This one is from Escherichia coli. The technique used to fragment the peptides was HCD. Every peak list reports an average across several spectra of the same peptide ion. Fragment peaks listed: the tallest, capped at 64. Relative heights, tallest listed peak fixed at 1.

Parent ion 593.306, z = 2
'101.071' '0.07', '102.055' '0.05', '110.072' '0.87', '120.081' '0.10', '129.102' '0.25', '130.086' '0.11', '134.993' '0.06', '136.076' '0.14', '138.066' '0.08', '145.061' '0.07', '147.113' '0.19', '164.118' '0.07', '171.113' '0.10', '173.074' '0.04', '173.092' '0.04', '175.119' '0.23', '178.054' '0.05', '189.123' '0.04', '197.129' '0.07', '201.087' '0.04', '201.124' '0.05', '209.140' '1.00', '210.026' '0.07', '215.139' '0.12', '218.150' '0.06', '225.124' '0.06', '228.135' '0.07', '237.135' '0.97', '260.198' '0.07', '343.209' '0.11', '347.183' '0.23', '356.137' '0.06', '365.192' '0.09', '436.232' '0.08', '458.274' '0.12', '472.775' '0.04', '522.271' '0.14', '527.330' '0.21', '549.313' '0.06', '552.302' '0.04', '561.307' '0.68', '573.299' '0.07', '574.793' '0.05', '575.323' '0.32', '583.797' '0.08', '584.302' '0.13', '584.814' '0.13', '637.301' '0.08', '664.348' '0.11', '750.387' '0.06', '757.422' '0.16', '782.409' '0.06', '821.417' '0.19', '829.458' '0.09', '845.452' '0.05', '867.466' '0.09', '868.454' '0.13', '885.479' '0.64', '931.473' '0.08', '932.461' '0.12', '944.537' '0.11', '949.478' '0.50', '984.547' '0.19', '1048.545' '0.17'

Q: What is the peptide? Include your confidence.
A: HVQALDLSM[Oxidation]R
Conf.: 99%

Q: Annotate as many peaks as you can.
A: 175.12 [y1] | 522.27 [y4] | 637.30 [y5] | 750.39 [y6] | 821.42 [y7] | 949.48 [y8] | 1048.55 [y9] | 237.14 [b2] | 365.19 [b3] | 436.23 [b4] | 549.31 [b5] | 664.35 [b6] | 458.27 [y4-CH4SO] | 573.30 [y5-CH4SO] | 757.42 [y7-CH4SO] | 885.48 [y8-CH4SO] | 931.47 [y8-H2O] | 932.46 [y8-NH3] | 984.55 [y9-CH4SO] | 347.18 [b3-H2O] | 209.14 [a2] | 561.31 [precursor-CH4SO++] | 584.30 [precursor-H2O++] | 201.12 [internal LS] | 228.14 [internal VQ] | 101.07 [imm. Q] | 110.07 [imm. H]

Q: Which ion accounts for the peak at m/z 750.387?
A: Ion y6 is the peak at m/z 750.387: the last 6 residues (LDLSMR), charge 1+.

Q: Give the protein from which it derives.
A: Nicotinate-nucleotide pyrophosphorylase [carboxylating] (nadC, P30011), residues 286 to 295.

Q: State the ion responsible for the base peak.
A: You are looking at a2 at m/z 209.140, which corresponds to the first 2 residues (HV), charge 1+, minus CO.